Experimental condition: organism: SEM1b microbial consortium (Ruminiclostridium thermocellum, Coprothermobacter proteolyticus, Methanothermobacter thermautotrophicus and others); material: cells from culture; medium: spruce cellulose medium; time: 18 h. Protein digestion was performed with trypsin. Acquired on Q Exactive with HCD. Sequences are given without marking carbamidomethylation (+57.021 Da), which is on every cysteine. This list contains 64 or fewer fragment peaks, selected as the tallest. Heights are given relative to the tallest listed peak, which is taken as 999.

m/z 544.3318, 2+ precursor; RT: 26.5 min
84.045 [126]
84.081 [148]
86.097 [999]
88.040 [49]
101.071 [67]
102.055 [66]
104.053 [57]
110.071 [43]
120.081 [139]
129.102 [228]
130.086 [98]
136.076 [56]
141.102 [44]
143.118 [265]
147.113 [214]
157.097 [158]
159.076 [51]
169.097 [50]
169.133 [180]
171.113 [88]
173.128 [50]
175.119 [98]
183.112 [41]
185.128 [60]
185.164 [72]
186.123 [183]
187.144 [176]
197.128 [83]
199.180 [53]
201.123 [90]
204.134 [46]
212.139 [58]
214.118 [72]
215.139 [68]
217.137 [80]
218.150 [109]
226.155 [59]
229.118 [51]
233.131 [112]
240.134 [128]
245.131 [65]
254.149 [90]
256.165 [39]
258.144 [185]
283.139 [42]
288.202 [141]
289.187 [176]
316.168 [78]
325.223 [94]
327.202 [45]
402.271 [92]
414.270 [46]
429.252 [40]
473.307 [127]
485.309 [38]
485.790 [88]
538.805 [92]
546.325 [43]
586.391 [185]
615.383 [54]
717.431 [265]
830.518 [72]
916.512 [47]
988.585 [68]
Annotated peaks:
- 147.113: y1
- 218.150: y2
- 289.187: y3
- 402.271: y4
- 473.307: y5
- 586.391: y6
- 717.431: y7
- 830.518: y8
- 988.585: y10
- 157.097: b2
- 258.144: b3
- 130.086: y1-NH3
- 201.123: y2-NH3
- 485.790: y10-H2O++
- 240.134: b3-H2O
- 129.102: a2
- 159.076: int. GT
- 185.128: int. LA
- 187.144: int. TL-CO
- 197.128: int. TL-H2O
- 215.139: int. TL
- 217.137: int. LM-CO
- 245.131: int. LM
- 256.165: int. AIA
- 316.168: int. MLA
- 327.202: int. AIAA
- 429.252: int. LMLA
- 84.081: immonium K-NH3
- 86.097: immonium L/I
- 104.053: immonium M
ID: VGTLMLAIAAK
Confidence: very high
PTMs: none
Elemental formula: C49H90N12O13S
Mass error: +1.8 ppm
Intensity explained: 61%
Backbone bonds with an ion: 10 of 10
From protein: Methylthioribose-1-phosphate isomerase (gcn, B5Y9H1)
Species: Coprothermobacter proteolyticus